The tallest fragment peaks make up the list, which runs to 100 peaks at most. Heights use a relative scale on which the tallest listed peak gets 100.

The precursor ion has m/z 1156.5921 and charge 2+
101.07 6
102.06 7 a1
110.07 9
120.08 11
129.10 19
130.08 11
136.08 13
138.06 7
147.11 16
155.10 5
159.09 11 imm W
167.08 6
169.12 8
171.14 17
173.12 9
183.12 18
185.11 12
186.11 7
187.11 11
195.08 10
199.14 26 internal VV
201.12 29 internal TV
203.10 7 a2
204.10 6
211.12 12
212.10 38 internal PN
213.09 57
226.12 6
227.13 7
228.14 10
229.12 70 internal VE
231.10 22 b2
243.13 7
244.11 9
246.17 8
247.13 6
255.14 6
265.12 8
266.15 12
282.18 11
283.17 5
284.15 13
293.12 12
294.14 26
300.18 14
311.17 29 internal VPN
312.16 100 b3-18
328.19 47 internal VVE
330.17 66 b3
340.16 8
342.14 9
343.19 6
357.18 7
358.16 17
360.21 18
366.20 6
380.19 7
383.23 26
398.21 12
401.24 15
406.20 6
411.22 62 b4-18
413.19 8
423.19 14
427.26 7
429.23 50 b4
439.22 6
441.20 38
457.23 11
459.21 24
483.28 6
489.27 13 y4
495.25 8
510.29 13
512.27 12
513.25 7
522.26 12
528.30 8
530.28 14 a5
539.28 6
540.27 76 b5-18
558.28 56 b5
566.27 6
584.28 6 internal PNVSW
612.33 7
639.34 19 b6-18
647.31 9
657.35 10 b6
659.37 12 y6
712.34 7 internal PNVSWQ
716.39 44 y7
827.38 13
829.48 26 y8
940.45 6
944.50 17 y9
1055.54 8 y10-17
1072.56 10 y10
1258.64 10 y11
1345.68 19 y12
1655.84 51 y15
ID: ETVVEVPNVSWQDIGGLENVK (99%)
Explained intensity: 55% | Bonds covered: 13 of 20 | Residues the ladder does not order: E1-T2, P7-V9, G16-L17, E18-K21

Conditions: In terms of species, the sample is from Solanum tuberosum. The study compares tuber proteomes of potato cultivars and diploid Solanum hybrid clones that are highly resistant or susceptible to the soft-rot bacterium Dickeya solani. Tubers were wounded and inoculated with bacteria, mock-inoculated with water, or left intact, and sampled 8 hours later for label-free proteomics. The protein sample was treated with trypsin for digestion. Spectra from Q Exactive.